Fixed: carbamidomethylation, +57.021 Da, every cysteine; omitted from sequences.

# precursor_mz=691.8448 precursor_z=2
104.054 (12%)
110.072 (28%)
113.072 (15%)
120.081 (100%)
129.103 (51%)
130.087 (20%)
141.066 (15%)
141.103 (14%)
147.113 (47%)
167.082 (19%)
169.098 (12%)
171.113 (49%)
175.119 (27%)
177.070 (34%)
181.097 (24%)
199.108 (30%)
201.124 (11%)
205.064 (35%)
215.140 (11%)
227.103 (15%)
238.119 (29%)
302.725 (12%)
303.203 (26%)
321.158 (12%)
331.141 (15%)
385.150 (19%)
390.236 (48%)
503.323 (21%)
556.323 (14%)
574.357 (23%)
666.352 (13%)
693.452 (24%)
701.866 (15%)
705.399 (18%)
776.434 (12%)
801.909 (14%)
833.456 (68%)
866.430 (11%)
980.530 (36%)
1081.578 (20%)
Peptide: M(+15.99)GPTFGAMALSGVK, secure
PTMs: oxidation on M1 | Mass error: +1.2 ppm | Intensity explained: 72% | Bond coverage: 11 of 13 | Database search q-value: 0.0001 | From protein: Thiamine thiazole synthase (NCU06110, Q1K6I4) | Residues whose order the peaks leave open: M1-G2, G12-V13
Ion assignments: 120.081 immonium F; 833.456 y9; 129.103 y1-18; 171.113 internal PT-28; 390.236 y4; 147.113 y1; 980.530 y10; 205.064 b2; 177.070 a2; 199.108 internal PT; 238.119 b3-64; 303.203 y3; 181.097 internal PT-18; 574.357 y6; 503.323 y5; 1081.578 y11; 130.087 y1-17; 705.399 y7; 141.066 b2-64; 104.054 immonium M; 776.434 y8; 201.124 internal LS

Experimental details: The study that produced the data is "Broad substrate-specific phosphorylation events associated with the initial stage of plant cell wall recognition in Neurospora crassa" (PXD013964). Origin (species): Neurospora crassa. Digestion: trypsin. Mass spectrometer used: Q Exactive.